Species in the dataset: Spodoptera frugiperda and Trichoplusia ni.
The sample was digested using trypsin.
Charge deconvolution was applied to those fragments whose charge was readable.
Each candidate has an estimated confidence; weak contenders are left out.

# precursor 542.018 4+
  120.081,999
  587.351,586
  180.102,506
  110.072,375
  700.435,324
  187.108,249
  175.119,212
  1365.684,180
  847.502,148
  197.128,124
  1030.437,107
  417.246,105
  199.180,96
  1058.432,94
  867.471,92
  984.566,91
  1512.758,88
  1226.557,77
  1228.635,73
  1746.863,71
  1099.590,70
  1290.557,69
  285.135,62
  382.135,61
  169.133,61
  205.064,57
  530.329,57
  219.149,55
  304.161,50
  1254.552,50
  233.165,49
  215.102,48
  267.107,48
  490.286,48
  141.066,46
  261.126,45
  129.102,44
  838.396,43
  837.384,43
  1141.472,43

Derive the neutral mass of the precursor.
2164.043 Da [(m/z − 1.00728) × 4].

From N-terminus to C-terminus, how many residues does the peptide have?
18 residues in total.

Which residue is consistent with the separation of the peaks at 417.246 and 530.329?
Observed difference: 113.083. Matching residue: leucine or isoleucine (L/I). Residue mass: 113.084.

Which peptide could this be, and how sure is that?
LM[Oxidation]GTSFFHEDHFLGLLER
Confidence: confident, 99%

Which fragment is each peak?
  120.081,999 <imm(F)>
  587.351,586 <y5>
  180.102,506 <none>
  110.072,375 <imm(H)>
  700.435,324 <y6>
  187.108,249 <none>
  175.119,212 <y1>
  1365.684,180 <y11>
  847.502,148 <y7>
  197.128,124 <b2-CH4SO>
  1030.437,107 <none>
  417.246,105 <y3>
  199.180,96 <none>
  1058.432,94 <none>
  867.471,92 <none>
  984.566,91 <y8>
  1512.758,88 <y12>
  1226.557,77 <none>
  1228.635,73 <y10>
  1746.863,71 <y14>
  1099.590,70 <y9>
  1290.557,69 <none>
  285.135,62 <FH internal>
  382.135,61 <HED internal>
  169.133,61 <none>
  205.064,57 <M[Oxidation]G internal>
  530.329,57 <y4>
  219.149,55 <none>
  304.161,50 <y2>
  1254.552,50 <b11-CH4SO>
  233.165,49 <none>
  215.102,48 <none>
  267.107,48 <HE internal>
  490.286,48 <none>
  141.066,46 <none>
  261.126,45 <b2>
  129.102,44 <none>
  838.396,43 <none>
  837.384,43 <none>
  1141.472,43 <none>

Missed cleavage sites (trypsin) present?
Count: 0.

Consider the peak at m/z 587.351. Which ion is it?
Identity of m/z 587.351: y5 - the last 5 residues (GLLER), charge 1+.

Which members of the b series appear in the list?
b2.

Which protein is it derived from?
(E3-independent) E2 ubiquitin-conjugating enzyme isoform X1 (LOC118264048, A0A9R0EGC7, Spodoptera frugiperda), residues 804 to 821 (other genes whose proteins hold it: 2).